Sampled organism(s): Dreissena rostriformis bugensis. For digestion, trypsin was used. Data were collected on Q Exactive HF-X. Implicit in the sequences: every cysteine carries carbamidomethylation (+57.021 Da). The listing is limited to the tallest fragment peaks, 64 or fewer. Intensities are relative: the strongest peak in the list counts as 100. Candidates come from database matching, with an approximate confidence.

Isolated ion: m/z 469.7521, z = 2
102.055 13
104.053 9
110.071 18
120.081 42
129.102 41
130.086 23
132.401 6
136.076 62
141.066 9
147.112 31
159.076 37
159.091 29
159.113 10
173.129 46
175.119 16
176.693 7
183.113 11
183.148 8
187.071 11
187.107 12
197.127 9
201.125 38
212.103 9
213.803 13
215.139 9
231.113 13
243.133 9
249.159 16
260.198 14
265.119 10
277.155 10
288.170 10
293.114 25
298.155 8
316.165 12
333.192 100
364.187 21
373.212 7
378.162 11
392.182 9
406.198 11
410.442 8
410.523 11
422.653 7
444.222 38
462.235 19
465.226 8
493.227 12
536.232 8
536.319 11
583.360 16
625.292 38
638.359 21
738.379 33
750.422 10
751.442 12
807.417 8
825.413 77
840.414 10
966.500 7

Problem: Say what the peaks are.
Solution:
y1 +K: 147.112
y2 +W: 333.192
y3 +E: 462.235
y4 +Y: 625.292
y5 +L: 738.379
y6 +S: 825.413
b2 +LS: 201.125
y1-H2O: 129.102
y1-NH3: 130.086
y2-NH3: 316.165
y3-H2O: 444.222
b2-H2O: 183.113
a2: 173.129
int LY-CO: 249.159
int YE-CO: 265.119
int LY: 277.155
int YE: 293.114
int SLY: 364.187
int LYE: 406.198
int SLYE: 493.227
imm(E): 102.055
imm(Y): 136.076
imm(W): 159.091

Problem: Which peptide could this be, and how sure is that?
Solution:
* LSLYEWK: almost certain, 99%

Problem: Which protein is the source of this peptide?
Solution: Uncharacterized protein (DPMN_080275, A0A9D3YQJ7, Dreissena polymorpha), residues 134 to 140 (other genes whose proteins hold it: 1).

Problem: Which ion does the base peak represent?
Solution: It is y2 at m/z 333.192: the last 2 residues (WK), charge 1+.